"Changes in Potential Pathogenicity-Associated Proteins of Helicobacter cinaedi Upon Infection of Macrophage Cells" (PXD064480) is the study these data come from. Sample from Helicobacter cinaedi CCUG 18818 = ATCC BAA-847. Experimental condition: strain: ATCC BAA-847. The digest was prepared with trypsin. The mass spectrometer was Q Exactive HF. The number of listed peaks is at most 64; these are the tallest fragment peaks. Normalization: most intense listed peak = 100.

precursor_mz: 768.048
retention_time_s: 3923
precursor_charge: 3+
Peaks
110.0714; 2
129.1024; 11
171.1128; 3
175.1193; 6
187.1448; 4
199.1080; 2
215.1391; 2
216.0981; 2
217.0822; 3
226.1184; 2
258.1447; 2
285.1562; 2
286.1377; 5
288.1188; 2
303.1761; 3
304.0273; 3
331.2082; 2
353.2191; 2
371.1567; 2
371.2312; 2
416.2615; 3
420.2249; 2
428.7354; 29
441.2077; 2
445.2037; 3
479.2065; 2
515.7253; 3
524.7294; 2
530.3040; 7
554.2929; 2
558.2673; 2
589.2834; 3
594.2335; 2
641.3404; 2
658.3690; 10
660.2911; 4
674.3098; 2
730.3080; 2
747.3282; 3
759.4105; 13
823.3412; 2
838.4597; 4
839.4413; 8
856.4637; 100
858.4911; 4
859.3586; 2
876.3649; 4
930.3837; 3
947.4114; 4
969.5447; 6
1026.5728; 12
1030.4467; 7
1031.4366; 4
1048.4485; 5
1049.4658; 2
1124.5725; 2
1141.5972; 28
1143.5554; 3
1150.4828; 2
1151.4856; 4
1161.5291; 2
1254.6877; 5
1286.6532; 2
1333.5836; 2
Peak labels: 175.1193 [y1] | 303.1761 [y2] | 416.2615 [y3] | 530.3040 [y4] | 658.3690 [y5] | 759.4105 [y6] | 856.4637 [y7] | 428.7354 [y7++] | 969.5447 [y8] | 1026.5728 [y9] | 1141.5972 [y10] | 1254.6877 [y11] | 445.2037 [b4] | 660.2911 [b6] | 747.3282 [b7] | 876.3649 [b8] | 947.4114 [b9] | 1048.4485 [b10] | 524.7294 [b10++] | 1161.5291 [b11] | 1333.5836 [b13] | 641.3404 [y5-NH3] | 838.4597 [y7-H2O] | 839.4413 [y7-NH3] | 420.2249 [y7-NH3++] | 1124.5725 [y10-NH3] | 730.3080 [b7-NH3] | 930.3837 [b9-NH3] | 1030.4467 [b10-H2O] | 1031.4366 [b10-NH3] | 515.7253 [b10-H2O++] | 171.1128 [internal GL] | 187.1448 [internal TL-CO] | 199.1080 [internal PT] | 215.1391 [internal TL] | 216.0981 [internal SQ] | 217.0822 [internal SE] | 286.1377 [internal LN(+0.98)G] | 288.1188 [internal SEA] | 441.2077 [internal PTQN] | 554.2929 [internal PTQNL]
Peptide matches: {"SDKNSQSEATLN(+0.98)GLPTQNLQR": "firm"}
Theoretical neutral mass: 2301.1197 Da
Share of listed intensity explained: 84%
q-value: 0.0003
Source protein: Uncharacterized protein (HCBAA847_1925, A0AAI8MP10)
Location: 2-22
Organism: Helicobacter cinaedi